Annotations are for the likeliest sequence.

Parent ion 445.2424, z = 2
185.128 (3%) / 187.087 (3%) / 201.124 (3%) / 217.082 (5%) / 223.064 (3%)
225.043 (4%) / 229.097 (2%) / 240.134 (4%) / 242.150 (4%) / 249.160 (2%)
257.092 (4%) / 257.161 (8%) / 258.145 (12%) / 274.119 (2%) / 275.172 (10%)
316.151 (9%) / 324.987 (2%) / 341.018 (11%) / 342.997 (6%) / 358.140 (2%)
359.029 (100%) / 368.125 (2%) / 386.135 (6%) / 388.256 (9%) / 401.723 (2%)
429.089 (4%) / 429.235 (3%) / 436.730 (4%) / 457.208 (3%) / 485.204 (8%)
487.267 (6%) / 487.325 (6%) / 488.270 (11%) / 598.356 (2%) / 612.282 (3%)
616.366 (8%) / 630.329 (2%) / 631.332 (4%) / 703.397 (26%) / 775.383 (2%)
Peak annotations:
257.161 → y2-18
258.145 → y2-17
274.119 → b2
275.172 → y2
316.151 → internal SEV
388.256 → y3
429.235 → internal SEVI
436.730 → precursor-17^2
487.325 → y4
598.356 → y5-18
616.366 → y5
703.397 → y6
Peptide: WSEVIQK, 99%
Formula: C41H64N10O12
Monoisotopic mass: 888.4705 Da
Precursor error: -0.3 ppm
Intensity explained: 32%
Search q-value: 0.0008
Species: Saccharomyces cerevisiae
Measured neutral mass: 888.470 Da
Order taken from the database: Q6-K7

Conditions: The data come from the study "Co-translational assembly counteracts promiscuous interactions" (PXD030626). The sample analysed here came from Saccharomyces cerevisiae. Protein cleavage by trypsin. Mass spectrometer used: Orbitrap Fusion Lumos. The software merged each recognised isotope cluster into one peak at charge 1.